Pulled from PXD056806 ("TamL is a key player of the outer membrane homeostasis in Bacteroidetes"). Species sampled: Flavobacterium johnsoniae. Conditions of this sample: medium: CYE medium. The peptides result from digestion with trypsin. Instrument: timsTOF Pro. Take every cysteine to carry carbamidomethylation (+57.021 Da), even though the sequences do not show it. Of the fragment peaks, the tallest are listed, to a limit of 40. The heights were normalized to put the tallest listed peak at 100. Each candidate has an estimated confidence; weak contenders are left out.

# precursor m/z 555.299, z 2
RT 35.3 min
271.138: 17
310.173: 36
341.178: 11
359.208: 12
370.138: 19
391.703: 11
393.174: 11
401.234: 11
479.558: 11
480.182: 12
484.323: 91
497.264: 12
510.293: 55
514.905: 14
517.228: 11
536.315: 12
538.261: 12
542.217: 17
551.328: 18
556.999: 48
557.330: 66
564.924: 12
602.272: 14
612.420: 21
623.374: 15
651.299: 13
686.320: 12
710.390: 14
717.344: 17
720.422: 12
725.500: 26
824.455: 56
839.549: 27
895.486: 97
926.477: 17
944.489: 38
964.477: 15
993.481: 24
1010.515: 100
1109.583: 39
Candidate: VDANSITVYK
Est. probability: 0.99
Chemical formula: C49H80N12O17; Calculated monoisotopic mass: 1108.5764 Da; Explained intensity: 39%; Bond coverage: 6 of 9; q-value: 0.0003; Source protein: 6-phosphogluconolactonase (SAMN05444388_105195, A0A1M5P155); Position in protein: 287-296; Order not shown by the fragments: N4-S5, T7-V8, Y9-K10
Peak labels:
310.173: y2 +YK
510.293: y4 +TV
623.374: y5 +I
824.455: y7 +NS
895.486: y8 +A
1010.515: y9 +D
993.481: y9-NH3
1109.583: precursor